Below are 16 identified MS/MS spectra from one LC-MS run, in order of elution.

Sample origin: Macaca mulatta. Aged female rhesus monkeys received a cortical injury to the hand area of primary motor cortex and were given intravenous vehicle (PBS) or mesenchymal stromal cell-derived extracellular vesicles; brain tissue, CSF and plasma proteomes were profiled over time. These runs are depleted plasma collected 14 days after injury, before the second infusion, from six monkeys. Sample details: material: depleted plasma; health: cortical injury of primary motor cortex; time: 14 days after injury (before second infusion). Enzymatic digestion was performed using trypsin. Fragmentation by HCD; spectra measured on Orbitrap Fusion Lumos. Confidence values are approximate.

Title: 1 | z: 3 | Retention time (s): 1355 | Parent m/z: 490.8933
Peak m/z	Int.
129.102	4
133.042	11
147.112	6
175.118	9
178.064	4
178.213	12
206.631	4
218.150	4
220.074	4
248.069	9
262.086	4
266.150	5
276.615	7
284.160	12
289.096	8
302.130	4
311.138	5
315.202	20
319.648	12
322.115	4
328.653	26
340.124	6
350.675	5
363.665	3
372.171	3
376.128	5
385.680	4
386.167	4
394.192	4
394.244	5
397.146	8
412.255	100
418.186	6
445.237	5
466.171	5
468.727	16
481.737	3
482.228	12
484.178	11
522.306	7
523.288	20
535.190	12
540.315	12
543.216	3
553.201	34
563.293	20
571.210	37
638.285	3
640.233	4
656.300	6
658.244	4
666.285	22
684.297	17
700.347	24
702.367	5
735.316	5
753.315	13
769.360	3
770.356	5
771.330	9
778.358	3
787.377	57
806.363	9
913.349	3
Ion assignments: 129.102 = y1-H2O, 133.042 = imm. C(cam), 147.112 = y1, 206.631 = y4^2, 218.150 = y2, 220.074 = internal-SC(+57.02)-CO, 248.069 = internal-SC(+57.02), 266.150 = internal-PPA, 289.096 = internal-C(+57.02)Q, 315.202 = y3, 322.115 = b3-H2O, 340.124 = b3, 350.675 = y6^2, 376.128 = internal-SC(+57.02)Q, 385.680 = y7-NH3^2, 386.167 = b8^2, 394.192 = y7^2, 394.244 = y4-H2O, 397.146 = b4, 412.255 = y4, 466.171 = b5-H2O, 484.178 = b5, 523.288 = y5-NH3, 540.315 = y5, 543.216 = a6, 553.201 = b6-H2O, 571.210 = b6, 656.300 = a7, 666.285 = b7-H2O, 684.297 = b7, 700.347 = y6, 753.315 = b8-H2O, 769.360 = y7-H2O, 770.356 = y7-NH3, 771.330 = b8, 787.377 = y7, 913.349 = b9-H2O
Top candidate: SDHGSSISC(+57.02)QPPAK
Match probability: 99%
Chemical formula: C59H95N19O23S
Theoretical neutral mass: 1469.6569 Da
Error: +0.8 ppm
Cleavages seen: 11 of 13
Stretches of unproven order: S1-H3

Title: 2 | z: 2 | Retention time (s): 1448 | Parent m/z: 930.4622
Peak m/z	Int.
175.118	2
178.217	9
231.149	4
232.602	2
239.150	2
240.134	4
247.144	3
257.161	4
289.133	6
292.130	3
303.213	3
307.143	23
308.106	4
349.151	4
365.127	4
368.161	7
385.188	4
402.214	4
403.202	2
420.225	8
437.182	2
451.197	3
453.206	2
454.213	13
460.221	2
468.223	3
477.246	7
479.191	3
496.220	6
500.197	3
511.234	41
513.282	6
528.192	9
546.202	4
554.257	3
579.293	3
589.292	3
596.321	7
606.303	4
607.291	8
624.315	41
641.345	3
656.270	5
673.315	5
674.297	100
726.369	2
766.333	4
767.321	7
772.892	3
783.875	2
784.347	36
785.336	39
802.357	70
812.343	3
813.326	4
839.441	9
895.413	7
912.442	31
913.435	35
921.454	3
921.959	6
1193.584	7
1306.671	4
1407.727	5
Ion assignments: 453.206 = b4, 554.257 = b5, 726.369 = y6, 772.892 = y14^2, 783.875 = b15^2, 921.454 = precursor-H2O^2, 921.959 = precursor-H2O^2 isotope, 1193.584 = y11, 1306.671 = y12, 1407.727 = y13
Top candidate: VSEHTLGTAHTHSAHFK
Match probability: 90%
Chemical formula: C81H122N26O25
Theoretical neutral mass: 1858.9074 Da
Error: +1.3 ppm
Cleavages seen: 6 of 16
Stretches of unproven order: V1-E3, G7-T11, H12-H15, F16-K17

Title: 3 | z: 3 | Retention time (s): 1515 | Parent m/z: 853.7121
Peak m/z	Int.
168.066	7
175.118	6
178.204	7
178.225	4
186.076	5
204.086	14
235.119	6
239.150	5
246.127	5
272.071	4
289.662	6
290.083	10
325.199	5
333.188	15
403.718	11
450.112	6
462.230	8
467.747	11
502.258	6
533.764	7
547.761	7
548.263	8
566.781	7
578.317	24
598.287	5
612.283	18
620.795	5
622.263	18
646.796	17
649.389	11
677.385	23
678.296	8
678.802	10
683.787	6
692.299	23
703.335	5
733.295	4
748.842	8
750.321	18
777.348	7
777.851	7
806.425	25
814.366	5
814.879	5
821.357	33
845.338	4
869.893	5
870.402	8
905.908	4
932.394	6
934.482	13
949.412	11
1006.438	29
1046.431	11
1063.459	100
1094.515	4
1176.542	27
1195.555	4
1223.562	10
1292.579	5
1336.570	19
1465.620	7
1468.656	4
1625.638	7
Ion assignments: 175.118 = y1, 239.150 = b2-NH3, 272.071 = internal-C(+57.02)E-H2O, 289.662 = b5^2, 290.083 = internal-C(+57.02)E, 333.188 = y3, 403.718 = b7^2, 450.112 = internal-C(+57.02)EC(+57.02), 462.230 = y4, 467.747 = b8^2, 547.761 = b9^2, 548.263 = b9^2 isotope, 578.317 = b5, 612.283 = b10^2, 622.263 = y5, 649.389 = a6, 677.385 = b6, 683.787 = b11-NH3^2, 692.299 = b11^2, 733.295 = y6-NH3, 748.842 = b12^2, 750.321 = y6, 777.348 = b13^2, 777.851 = b13^2 isotope, 806.425 = b7, 821.357 = y7, 869.893 = b15^2, 870.402 = b15^2 isotope, 932.394 = y8-NH3, 934.482 = b8, 949.412 = y8, 1006.438 = y9, 1046.431 = y10-NH3, 1063.459 = y10, 1094.515 = b9, 1176.542 = y11, 1223.562 = b10, 1336.570 = y12, 1465.620 = y13, 1625.638 = y14
Top candidate: VRQGHVEQC(+57.02)EC(+57.02)LGGQAQC(+57.02)EGTR
Match probability: 99%
Chemical formula: C99H163N37O37S3
Theoretical neutral mass: 2558.1173 Da
Error: -1.1 ppm
Cleavages seen: 16 of 21
Stretches of unproven order: V1-H5, G20-T21

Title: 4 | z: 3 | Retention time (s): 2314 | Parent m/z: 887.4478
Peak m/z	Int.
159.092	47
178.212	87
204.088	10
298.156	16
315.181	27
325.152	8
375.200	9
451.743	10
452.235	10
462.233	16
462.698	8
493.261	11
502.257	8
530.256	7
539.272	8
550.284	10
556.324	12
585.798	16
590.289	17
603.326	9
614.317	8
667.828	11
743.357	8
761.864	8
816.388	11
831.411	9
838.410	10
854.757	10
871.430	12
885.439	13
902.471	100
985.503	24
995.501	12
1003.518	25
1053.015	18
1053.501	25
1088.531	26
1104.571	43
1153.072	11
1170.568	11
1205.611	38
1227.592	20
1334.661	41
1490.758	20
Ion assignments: 159.092 = imm. W, 315.181 = internal-WK, 375.200 = y3, 451.743 = y8^2, 462.233 = y4, 493.261 = b10^2, 502.257 = y9^2, 550.284 = b11^2, 556.324 = b5, 585.798 = b12^2, 590.289 = y5, 614.317 = b13^2, 667.828 = y12^2, 838.410 = y16^2, 871.430 = b18-NH3^2, 885.439 = y8-NH3, 902.471 = y8, 985.503 = b10, 995.501 = y20^2, 1003.518 = y9, 1053.015 = y21^2, 1088.531 = y22^2, 1104.571 = y10, 1205.611 = y11, 1227.592 = b13, 1334.661 = y12, 1490.758 = y14
Top candidate: VAWKADGSAVNAGVETTTPSKQSNNK
Match probability: 99%
Chemical formula: C112H182N34O41
Theoretical neutral mass: 2659.3202 Da
Error: +0.5 ppm
Cleavages seen: 15 of 25
Stretches of unproven order: V1-K4, G7-V10, P19-K21, N24-K26

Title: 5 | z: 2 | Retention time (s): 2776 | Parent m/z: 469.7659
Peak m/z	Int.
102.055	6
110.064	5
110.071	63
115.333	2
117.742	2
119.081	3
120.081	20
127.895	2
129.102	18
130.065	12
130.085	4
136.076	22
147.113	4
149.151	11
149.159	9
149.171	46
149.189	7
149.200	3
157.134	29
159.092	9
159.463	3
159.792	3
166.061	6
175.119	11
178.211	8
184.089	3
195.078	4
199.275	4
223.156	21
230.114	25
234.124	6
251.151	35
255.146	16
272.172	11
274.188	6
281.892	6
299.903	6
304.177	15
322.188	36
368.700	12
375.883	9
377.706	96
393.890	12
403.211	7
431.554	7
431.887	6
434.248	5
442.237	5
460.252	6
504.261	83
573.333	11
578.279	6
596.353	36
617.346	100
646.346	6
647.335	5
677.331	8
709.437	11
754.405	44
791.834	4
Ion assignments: 110.071 = imm. H, 157.134 = a2, 175.119 = y1, 223.156 = internal-IH-CO, 251.151 = internal-IH, 255.146 = y2-NH3, 272.172 = y2, 304.177 = b3-H2O, 322.188 = b3, 368.700 = y6-H2O^2, 377.706 = y6^2, 403.211 = y3, 434.248 = y7^2, 504.261 = y4, 617.346 = y5, 754.405 = y6
Top candidate: AIHLTMPR
Match probability: 99%
Chemical formula: C41H71N13O10S
Theoretical neutral mass: 937.5168 Da
Error: +0.5 ppm
Cleavages seen: 7 of 7
From protein: Angiotensinogen (AGT, G7MFR4)
Protein positions: 376-383
Organism: Macaca mulatta
Stretches of unproven order: none

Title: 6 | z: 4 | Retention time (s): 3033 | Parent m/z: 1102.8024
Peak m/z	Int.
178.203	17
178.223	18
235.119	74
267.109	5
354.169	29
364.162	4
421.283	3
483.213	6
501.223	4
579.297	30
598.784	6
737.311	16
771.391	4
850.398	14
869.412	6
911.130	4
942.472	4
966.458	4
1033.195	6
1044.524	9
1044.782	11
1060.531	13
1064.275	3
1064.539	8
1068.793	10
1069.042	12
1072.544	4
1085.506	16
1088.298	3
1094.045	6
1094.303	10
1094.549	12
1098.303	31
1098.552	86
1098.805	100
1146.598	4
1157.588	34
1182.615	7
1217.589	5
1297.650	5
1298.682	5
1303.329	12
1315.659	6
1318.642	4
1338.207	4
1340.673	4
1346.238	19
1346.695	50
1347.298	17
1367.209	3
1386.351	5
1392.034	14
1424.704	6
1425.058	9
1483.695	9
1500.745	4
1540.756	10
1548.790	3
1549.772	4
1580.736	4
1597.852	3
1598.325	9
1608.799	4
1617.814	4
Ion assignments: 235.119 = b2, 267.109 = internal-HE, 354.169 = b3-H2O, 364.162 = internal-PHE, 421.283 = internal-PPLL, 483.213 = b4-H2O, 501.223 = b4, 579.297 = y10^2, 598.784 = b10-H2O^2, 737.311 = y6, 850.398 = y7, 1033.195 = y28^3, 1060.531 = y9, 1098.303 = precursor-H2O^4, 1098.552 = precursor-NH3^4, 1098.805 = precursor-NH3^4 isotope, 1146.598 = y21^2, 1157.588 = y10, 1297.650 = y12-H2O, 1303.329 = y35^3, 1315.659 = y12, 1392.034 = y37^3, 1540.756 = y14, 1597.852 = y29^2, 1617.814 = b29-NH3^2
Top candidate: HPHEPHEHGRPPPPDKRDHLHGPPLPQGTPPLLPMSC(+57.02)SR
Match probability: 90%
Chemical formula: C193H295N63O53S2
Theoretical neutral mass: 4407.1767 Da
Error: +0.9 ppm
Cleavages seen: 11 of 38
Stretches of unproven order: H1-P2, H3-E4, P5-R10, P12-D18, H19-L25, P26-Q27, G28-T29, P31-L32, P34-R39

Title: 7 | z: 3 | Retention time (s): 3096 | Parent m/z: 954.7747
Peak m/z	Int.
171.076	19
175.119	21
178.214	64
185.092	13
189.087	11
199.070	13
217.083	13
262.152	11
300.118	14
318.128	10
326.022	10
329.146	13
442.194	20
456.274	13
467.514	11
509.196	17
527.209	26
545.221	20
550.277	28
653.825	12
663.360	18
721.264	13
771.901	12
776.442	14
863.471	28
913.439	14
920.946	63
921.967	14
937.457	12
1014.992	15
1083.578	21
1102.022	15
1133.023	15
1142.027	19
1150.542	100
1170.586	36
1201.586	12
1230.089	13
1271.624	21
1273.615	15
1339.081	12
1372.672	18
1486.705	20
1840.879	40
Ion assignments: 171.076 = b2-H2O, 175.119 = y1, 185.092 = internal-PS, 189.087 = b2, 199.070 = internal-SE-H2O, 217.083 = internal-SE, 300.118 = b3-H2O, 318.128 = b3, 545.221 = b6-H2O, 550.277 = y4, 663.360 = y5, 776.442 = y6, 863.471 = y7, 920.946 = y16^2, 1014.992 = y18^2, 1083.578 = y9, 1102.022 = y20^2, 1142.027 = y21-NH3^2, 1150.542 = y21^2, 1170.586 = y10, 1271.624 = y11, 1372.672 = y12, 1486.705 = y13, 1840.879 = y16
Top candidate: TSESGTPSSSTPQENTTSGYSLLSC(+57.02)KR
Match probability: 99%
Chemical formula: C115H188N34O49S
Theoretical neutral mass: 2861.2985 Da
Error: +1.3 ppm
Cleavages seen: 16 of 26
From protein: Plasma kallikrein preproprotein (KLKB1, H9FEQ2)
Protein positions: 35-61
Organism: Macaca mulatta
Stretches of unproven order: T1-S2, S4-T6, S10-T11, P12-E14, G19-Y20, S24-K26

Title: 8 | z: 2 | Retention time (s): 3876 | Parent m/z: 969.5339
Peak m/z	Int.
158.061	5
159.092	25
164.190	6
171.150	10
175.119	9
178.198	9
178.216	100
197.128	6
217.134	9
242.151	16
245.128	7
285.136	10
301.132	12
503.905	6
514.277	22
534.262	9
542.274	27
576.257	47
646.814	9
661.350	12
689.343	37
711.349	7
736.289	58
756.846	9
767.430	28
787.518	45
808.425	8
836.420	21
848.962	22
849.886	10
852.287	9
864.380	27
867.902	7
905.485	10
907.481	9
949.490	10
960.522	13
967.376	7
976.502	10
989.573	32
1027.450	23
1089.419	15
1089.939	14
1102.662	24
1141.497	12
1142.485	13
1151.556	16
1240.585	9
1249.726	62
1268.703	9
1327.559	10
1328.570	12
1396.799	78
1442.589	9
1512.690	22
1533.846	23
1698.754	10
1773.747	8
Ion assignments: 242.151 = b3, 285.136 = internal-HF, 301.132 = internal-YH, 514.277 = a5, 542.274 = b5, 661.350 = a6, 689.343 = b6, 767.430 = y13^2, 787.518 = y7, 836.420 = b7, 848.962 = y14^2, 949.490 = b8, 960.522 = precursor-H2O^2, 989.573 = y9, 1102.662 = y10, 1151.556 = b10, 1249.726 = y11, 1396.799 = y12, 1533.846 = y13
Top candidate: AAVYHFFISDGVRKSLK
Match probability: 90%
Chemical formula: C91H140N24O23
Theoretical neutral mass: 1937.0523 Da
Error: +0.5 ppm
Cleavages seen: 7 of 16
Stretches of unproven order: A1-V3, S9-D10, G11-K17

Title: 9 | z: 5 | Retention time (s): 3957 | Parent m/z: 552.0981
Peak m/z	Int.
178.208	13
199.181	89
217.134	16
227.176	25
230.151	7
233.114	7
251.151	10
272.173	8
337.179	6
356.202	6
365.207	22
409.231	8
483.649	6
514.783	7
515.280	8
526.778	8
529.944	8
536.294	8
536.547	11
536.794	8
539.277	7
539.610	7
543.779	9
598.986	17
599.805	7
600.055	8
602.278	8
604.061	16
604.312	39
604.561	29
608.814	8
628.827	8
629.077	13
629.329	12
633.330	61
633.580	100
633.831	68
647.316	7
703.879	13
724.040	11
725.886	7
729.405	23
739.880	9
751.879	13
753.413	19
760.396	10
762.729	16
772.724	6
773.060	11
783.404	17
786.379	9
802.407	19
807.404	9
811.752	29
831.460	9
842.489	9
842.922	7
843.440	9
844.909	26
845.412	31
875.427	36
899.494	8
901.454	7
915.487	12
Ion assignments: 199.181 = a2, 227.176 = b2, 233.114 = y2, 526.778 = y11^2, 729.405 = internal-PFNRLT, 751.879 = y15^2, 762.729 = y22^3, 802.407 = y9, 811.752 = y23^3, 844.909 = y17^2, 845.412 = y17^2 isotope, 901.454 = y18^2, 915.487 = y10
Top candidate: IIPFNRLTIGEGQQHHLGGAKQAGDV
Match probability: 90%
Chemical formula: C121H194N38O36
Theoretical neutral mass: 2755.4518 Da
Error: +0.8 ppm
Cleavages seen: 10 of 25
From protein: Fibrinogen gamma chain (FGG, F6UZ20)
Protein positions: 412-437
Organism: Macaca mulatta
Stretches of unproven order: N5-T8, G10-E11, G12-H15, G18-G24, D25-V26

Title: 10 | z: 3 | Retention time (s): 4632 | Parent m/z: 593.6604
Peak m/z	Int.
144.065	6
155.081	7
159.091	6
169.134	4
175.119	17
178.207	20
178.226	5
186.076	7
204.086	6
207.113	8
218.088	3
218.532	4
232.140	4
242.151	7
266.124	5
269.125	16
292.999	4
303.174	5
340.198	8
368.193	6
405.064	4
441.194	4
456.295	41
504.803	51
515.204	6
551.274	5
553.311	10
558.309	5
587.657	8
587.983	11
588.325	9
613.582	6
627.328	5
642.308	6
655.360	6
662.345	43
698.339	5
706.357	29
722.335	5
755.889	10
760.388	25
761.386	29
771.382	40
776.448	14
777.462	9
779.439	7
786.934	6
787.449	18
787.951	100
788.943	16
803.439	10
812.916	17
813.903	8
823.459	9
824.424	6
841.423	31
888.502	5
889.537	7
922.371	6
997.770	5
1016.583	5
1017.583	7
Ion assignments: 159.091 = imm. W, 175.119 = y1, 456.295 = y4, 504.803 = y9^2, 553.311 = y5-H2O, 587.657 = precursor-H2O^3, 587.983 = precursor-NH3^3, 655.360 = y11^2, 662.345 = b11^2, 771.382 = b6
Top candidate: EALRWDAPLRDPALR
Match probability: 90%
Chemical formula: C79H127N25O22
Theoretical neutral mass: 1777.9588 Da
Error: +0.3 ppm
Cleavages seen: 4 of 14
Stretches of unproven order: E1-R4, W5-D6, A7-D11, P12-L14

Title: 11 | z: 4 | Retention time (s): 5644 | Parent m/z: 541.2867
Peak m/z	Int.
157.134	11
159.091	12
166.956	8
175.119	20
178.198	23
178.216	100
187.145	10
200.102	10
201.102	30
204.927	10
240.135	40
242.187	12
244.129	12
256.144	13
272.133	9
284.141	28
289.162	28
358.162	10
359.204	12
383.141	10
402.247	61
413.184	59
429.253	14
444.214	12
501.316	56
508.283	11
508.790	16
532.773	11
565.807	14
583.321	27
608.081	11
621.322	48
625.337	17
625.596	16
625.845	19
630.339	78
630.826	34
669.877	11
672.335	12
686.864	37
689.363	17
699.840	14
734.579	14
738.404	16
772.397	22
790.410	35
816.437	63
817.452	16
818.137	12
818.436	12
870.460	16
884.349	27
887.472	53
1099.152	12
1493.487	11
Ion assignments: 159.091 = imm. W, 175.119 = y1, 242.187 = b2, 244.129 = internal-DK, 272.133 = y2-NH3, 289.162 = y2, 358.162 = internal-LED, 402.247 = y3, 501.316 = y4, 508.283 = y8^2, 565.807 = y9^2, 621.322 = y10-H2O^2, 625.337 = b16^3, 672.335 = b6-NH3, 686.864 = y11^2, 689.363 = b6, 772.397 = b7-H2O, 790.410 = b7, 816.437 = y6, 870.460 = y7-NH3, 887.472 = y7
Top candidate: LKEFGNTLEDKAWEVINR
Match probability: 99%
Chemical formula: C97H152N26O30
Theoretical neutral mass: 2161.1168 Da
Error: +0.4 ppm
Cleavages seen: 11 of 17
Stretches of unproven order: L1-K2, E3-N6, L8-E9, W13-E14

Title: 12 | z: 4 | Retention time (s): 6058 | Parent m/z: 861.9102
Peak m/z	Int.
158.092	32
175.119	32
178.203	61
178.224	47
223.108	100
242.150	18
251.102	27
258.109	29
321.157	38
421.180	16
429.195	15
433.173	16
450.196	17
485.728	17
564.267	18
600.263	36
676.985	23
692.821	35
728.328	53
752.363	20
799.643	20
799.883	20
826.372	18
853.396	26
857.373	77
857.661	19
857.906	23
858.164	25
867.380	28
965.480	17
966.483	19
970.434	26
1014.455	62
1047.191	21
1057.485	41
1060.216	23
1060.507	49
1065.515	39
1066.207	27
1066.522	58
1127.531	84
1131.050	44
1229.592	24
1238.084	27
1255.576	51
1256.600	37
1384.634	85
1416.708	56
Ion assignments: 158.092 = y1-NH3, 175.119 = y1, 223.108 = a2, 251.102 = b2, 429.195 = y6^2, 485.728 = y7^2, 600.263 = y4, 676.985 = y16^3, 728.328 = y5, 853.396 = y20^3, 857.373 = y6, 857.661 = precursor-NH3^4, 857.906 = precursor-NH3^4 isotope, 858.164 = precursor-NH3^4 2nd isotope, 970.434 = y7, 1057.485 = y8, 1065.515 = y27^3, 1229.592 = b22-NH3^2, 1238.084 = b22^2, 1416.708 = b13
Top candidate: SYGPGVGRIWLDDVRC(+57.02)LGEEQSLEQC(+57.02)QHR
Match probability: 90%
Chemical formula: C145H226N46O48S2
Theoretical neutral mass: 3443.6099 Da
Error: +0.5 ppm
Cleavages seen: 9 of 28
Stretches of unproven order: S1-Y2, G3-I9, W10-D13, V14-Q21, C26-H28

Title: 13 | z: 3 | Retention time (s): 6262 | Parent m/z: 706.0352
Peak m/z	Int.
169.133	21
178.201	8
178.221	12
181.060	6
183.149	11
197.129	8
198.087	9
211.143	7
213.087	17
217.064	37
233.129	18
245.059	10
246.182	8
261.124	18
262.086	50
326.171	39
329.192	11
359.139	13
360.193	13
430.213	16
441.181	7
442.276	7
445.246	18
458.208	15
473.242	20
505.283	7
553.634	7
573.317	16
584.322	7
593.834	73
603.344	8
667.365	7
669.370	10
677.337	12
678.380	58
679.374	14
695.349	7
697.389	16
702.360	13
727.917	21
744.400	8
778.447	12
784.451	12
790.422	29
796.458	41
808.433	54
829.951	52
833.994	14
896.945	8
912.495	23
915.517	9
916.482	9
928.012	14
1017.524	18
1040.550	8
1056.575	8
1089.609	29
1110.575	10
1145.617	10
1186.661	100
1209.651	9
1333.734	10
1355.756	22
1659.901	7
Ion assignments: 198.087 = b2-CH4SO, 245.059 = b2-NH3, 262.086 = b2, 326.171 = internal-PDL, 359.139 = b3, 430.213 = a4, 441.181 = b4-NH3, 458.208 = b4, 473.242 = internal-PDLF, 584.322 = internal-PPNFK, 593.834 = y10^2, 603.344 = y5, 667.365 = y11^2, 702.360 = internal-PNFKSQ, 829.951 = y14^2, 928.012 = y16^2, 1089.609 = y9, 1186.661 = y10, 1333.734 = y11
Top candidate: M(+15.99)NPVPDLFPPNFKSQLQK
Match probability: 90%
Chemical formula: C97H150N24O27S
Theoretical neutral mass: 2115.0823 Da
Error: +0.7 ppm
Cleavages seen: 7 of 17
Stretches of unproven order: M1-N2, P5-L7, P10-K13, S14-K18
Probably mixed in: HQQTVTIPPKSSLSVPYVIVPLKTGQQEVEVK, 5+, precursor 706.80. Ions: 246.182 = y2, 695.349 = b6, 808.433 = b7, 1017.524 = y9, 1145.617 = y10, 1355.756 = y12

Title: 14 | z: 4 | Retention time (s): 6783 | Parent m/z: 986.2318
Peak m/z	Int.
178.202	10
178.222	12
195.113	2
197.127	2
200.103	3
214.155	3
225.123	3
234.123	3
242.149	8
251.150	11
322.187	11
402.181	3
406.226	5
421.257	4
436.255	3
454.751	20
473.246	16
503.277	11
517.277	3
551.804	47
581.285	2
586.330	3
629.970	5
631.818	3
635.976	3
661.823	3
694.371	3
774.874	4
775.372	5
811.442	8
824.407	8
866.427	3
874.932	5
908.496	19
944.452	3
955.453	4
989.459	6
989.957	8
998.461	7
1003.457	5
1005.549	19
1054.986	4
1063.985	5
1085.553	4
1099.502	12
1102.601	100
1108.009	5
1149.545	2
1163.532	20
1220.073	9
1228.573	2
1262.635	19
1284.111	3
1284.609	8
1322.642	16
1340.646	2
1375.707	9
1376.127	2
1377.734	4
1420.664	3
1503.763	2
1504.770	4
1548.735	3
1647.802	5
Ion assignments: 195.113 = internal-PP, 200.103 = internal-AQ, 214.155 = internal-QI-CO, 242.149 = internal-QI, 251.150 = b2, 322.187 = b3, 402.181 = internal-QLC(+57.02), 406.226 = y7^2, 421.257 = b4, 436.255 = internal-PPQI, 454.751 = y8^2, 473.246 = y4, 503.277 = y9^2, 517.277 = internal-PPPPQ, 551.804 = y10^2, 581.285 = b5, 586.330 = y5, 631.818 = y11^2, 661.823 = b11^2, 694.371 = b6, 774.874 = b13^2, 775.372 = b13^2 isotope, 811.442 = y7, 824.407 = b14^2, 866.427 = b15-NH3^2, 874.932 = b15^2, 908.496 = y8, 989.459 = b17-H2O^2, 989.957 = b17-NH3^2, 998.461 = b17^2, 1005.549 = y9, 1054.986 = b18-H2O^2, 1063.985 = b18^2, 1099.502 = b19^2, 1102.601 = y10, 1163.532 = b20^2, 1220.073 = b21^2, 1262.635 = y11, 1284.111 = b22^2, 1284.609 = b22^2 isotope, 1322.642 = b11, 1340.646 = b23^2, 1375.707 = y12, 1420.664 = b24^2, 1503.763 = y13, 1504.770 = y13 isotope, 1548.735 = b13, 1647.802 = b14
Top candidate: LHAVC(+57.02)INGRWDPEVTC(+57.02)SMAQIQLC(+57.02)PPPPQIPNSR
Match probability: 99%
Chemical formula: C169H269N51O50S4
Theoretical neutral mass: 3940.8957 Da
Error: +0.6 ppm
Cleavages seen: 22 of 33
From protein: Complement factor H (CFH, H9H3P6)
Protein positions: 788-821
Organism: Macaca mulatta
Stretches of unproven order: L1-H2, N7-D11, P12-E13, C16-S17, P28-Q29, P31-R34

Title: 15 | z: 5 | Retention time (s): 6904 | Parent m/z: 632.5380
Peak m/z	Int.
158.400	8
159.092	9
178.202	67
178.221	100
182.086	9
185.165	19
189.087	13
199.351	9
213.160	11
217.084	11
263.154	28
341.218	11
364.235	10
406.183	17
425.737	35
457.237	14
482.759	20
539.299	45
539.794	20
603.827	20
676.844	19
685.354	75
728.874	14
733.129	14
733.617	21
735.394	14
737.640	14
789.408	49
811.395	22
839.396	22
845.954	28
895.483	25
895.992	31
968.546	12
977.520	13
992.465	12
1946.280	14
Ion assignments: 185.165 = a2, 213.160 = b2, 263.154 = y4^2, 341.218 = b3, 425.737 = y7^2, 457.237 = y11^3, 482.759 = y8^2, 539.299 = y9^2, 603.827 = y10^2, 676.844 = y11-NH3^2, 685.354 = y11^2, 735.394 = y6-H2O, 789.408 = b14^2, 845.954 = b15^2, 895.483 = b16^2, 895.992 = b16^2 isotope, 968.546 = b9
Top candidate: VLQIEKEGAIHTEELVYELNPLDHRGR
Match probability: 90%
Chemical formula: C139H224N40O44
Theoretical neutral mass: 3157.6520 Da
Error: +0.5 ppm
Cleavages seen: 11 of 26
Stretches of unproven order: V1-L2, I4-A9, I10-E14, P21-D23, H24-R27

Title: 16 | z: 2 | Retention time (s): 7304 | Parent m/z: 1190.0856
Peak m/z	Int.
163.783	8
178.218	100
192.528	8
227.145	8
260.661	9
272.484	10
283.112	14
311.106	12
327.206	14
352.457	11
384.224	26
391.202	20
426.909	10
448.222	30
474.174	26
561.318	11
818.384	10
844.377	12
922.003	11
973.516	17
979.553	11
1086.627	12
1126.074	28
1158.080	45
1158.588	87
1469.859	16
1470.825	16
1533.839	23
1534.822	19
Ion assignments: 283.112 = a2, 311.106 = b2, 327.206 = y3-CH4SO, 384.224 = y4-CH4SO, 391.202 = y3, 448.222 = y4, 474.174 = b3, 561.318 = y5, 844.377 = b15-H2O^2, 1533.839 = y14
Top candidate: M(+15.99)YYSAVDPTKDIFTGLIGPM(+15.99)K
Match probability: 90%
Chemical formula: C108H167N23O33S2
Theoretical neutral mass: 2378.1538 Da
Error: +1.2 ppm
Cleavages seen: 6 of 20
Stretches of unproven order: M1-Y2, S4-D7, P8-L16, P19-K21